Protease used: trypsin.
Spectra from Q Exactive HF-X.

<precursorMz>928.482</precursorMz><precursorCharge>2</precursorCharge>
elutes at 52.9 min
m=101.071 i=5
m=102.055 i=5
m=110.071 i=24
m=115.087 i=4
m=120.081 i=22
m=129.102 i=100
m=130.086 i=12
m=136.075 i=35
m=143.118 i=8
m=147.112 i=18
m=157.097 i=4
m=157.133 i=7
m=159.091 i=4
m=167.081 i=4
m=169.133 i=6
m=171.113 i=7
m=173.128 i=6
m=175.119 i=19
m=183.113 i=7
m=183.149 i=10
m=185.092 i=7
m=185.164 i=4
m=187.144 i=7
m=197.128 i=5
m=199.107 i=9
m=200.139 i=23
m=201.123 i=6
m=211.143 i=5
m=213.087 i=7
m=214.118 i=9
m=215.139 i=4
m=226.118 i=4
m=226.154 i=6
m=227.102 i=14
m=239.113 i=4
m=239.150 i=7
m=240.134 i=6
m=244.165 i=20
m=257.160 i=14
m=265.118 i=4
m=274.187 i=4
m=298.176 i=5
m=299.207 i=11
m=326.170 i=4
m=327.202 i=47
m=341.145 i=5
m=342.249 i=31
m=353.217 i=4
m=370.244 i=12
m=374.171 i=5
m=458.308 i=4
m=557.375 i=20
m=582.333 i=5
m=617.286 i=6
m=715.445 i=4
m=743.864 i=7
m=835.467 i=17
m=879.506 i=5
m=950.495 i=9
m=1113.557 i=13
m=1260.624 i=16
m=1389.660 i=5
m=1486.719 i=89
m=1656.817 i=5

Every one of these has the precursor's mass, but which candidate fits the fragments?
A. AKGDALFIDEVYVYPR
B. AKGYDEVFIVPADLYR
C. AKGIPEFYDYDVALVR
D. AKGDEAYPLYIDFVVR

Choice C (AKGIPEFYDYDVALVR). Compare the matched b and y ions: 4 for A, 4 for B, 15 for C and 5 for D.

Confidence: 99%
Marked peaks:
mz,ion
102.055,Imm-E
120.081,Imm-F
136.075,Imm-Y
143.118,int. GI-CO
171.113,int. GI
175.119,y1
183.113,b2-NH3
183.149,int. IP-CO
199.107,int. PE-CO
200.139,b2
211.143,int. IP
227.102,int. PE
239.150,b3-H2O
240.134,b3-NH3
257.160,b3
274.187,y2
299.207,int. KGI
342.249,a4
353.217,b4-NH3
370.244,b4
374.171,int. PEF
458.308,y4
557.375,y5
743.864,y12(2+)
835.467,y7
950.495,y8
1113.557,y9
1260.624,y10
1389.660,y11
1486.719,y12
1656.817,y14